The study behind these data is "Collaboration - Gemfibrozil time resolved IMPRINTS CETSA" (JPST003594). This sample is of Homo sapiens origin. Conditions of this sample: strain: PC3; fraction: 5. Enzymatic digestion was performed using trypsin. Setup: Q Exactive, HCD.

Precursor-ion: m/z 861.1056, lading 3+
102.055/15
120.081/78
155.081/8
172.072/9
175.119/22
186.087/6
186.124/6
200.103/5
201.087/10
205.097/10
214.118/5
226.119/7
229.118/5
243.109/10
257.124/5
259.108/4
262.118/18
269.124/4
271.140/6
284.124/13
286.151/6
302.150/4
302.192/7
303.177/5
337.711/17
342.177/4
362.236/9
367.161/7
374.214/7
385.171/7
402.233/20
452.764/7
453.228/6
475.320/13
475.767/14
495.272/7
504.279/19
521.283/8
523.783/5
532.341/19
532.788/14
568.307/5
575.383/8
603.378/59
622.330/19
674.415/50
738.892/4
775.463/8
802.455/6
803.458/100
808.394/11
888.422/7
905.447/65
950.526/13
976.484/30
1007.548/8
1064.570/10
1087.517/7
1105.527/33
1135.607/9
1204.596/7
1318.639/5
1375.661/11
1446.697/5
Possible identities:
1) (tmtpro)-GLGAAEFGGAAGNVEAPGETFAQR	very high
Modifications: a TMTpro tag on the N-terminus
Monoisotopic mass: 2580.2893 Da
Explained intensity: 84%
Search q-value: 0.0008
Protein match: DNA-directed RNA polymerase II subunit GRINL1A, isoforms 4/5 (POLR2M, Q6EEV4)
Peak assignments: y1 175.12, y2 303.18, y3 374.21, y4 521.28, y5 622.33, y7 808.39, y8 905.45, y8^2 453.23, y9 976.48, y10 1105.53, y11 1204.60, y12 1318.64, y13 1375.66, y14 1446.70, b1 362.24, b2 475.32, b3 532.34, b4 603.38, b5 674.42, b6 803.46, b7 950.53, b8 1007.55, b9 1064.57, b10 1135.61, y2-NH3 286.15, y8-NH3 888.42, y10-H2O 1087.52, a4 575.38, a6 775.46, internal-PG 155.08, internal-GN 172.07, internal-GGA 186.09, internal-NV-CO 186.12, internal-AQ 200.10, internal-AE 201.09, internal-FG 205.10, internal-NV 214.12, internal-APG 226.12, internal-VE 229.12, internal-AGN 243.11, internal-GGAA 257.12, internal-FGG 262.12, internal-GNV 271.14, internal-PGE 284.12, internal-AGNV 342.18, internal-PGET 385.17, imm. E 102.06, imm. F 120.08